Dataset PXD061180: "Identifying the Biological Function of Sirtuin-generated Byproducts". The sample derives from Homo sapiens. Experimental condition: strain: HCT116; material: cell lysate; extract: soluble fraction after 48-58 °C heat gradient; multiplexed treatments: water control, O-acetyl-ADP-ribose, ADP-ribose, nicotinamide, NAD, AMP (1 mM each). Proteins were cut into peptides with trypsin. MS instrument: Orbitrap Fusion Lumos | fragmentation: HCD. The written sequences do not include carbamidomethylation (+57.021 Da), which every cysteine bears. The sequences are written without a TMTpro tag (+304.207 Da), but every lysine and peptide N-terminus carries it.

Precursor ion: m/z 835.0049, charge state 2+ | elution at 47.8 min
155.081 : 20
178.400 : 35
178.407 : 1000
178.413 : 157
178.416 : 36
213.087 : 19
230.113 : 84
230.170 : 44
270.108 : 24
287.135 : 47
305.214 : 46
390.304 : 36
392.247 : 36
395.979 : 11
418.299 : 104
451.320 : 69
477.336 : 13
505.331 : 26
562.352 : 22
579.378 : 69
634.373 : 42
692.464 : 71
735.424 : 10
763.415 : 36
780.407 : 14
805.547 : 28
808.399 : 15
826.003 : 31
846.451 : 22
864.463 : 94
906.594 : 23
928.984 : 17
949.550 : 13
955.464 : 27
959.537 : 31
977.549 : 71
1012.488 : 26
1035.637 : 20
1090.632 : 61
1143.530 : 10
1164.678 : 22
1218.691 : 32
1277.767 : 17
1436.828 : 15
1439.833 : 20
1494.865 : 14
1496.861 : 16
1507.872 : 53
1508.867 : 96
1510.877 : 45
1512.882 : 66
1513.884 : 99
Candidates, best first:
  SLEETIIQK (very strong)
Modifications: only the fixed ones
Chemical formula: C62[13C]14H131N13[15N]4O23
Calculated monoisotopic mass: 1667.9955 Da
Precursor mass error: -0.1 ppm
Source protein: Golgi-specific brefeldin A-resistance guanine nucleotide exchange factor 1 (GBF1, Q92538)
Position in protein: 946-954
Protein's organism: Homo sapiens
Neutral mass: 1667.995 Da
Matched peaks: tag ion (305.214), b1 (392.247), y1 (451.320), a2 (477.336), b2 (505.331), y2-NH3 (562.352), y2 (579.378), b3 (634.373), y3 (692.464), a4 (735.424), b4 (763.415), y4 (805.547), prec-H2O 2+ (826.003), b5-H2O (846.451), b5 (864.463), y5 (906.594), a6 (949.550), b6-H2O (959.537), b6 (977.549), y6 (1035.637), b7 (1090.632), y7 (1164.678), b8 (1218.691), y8 (1277.767)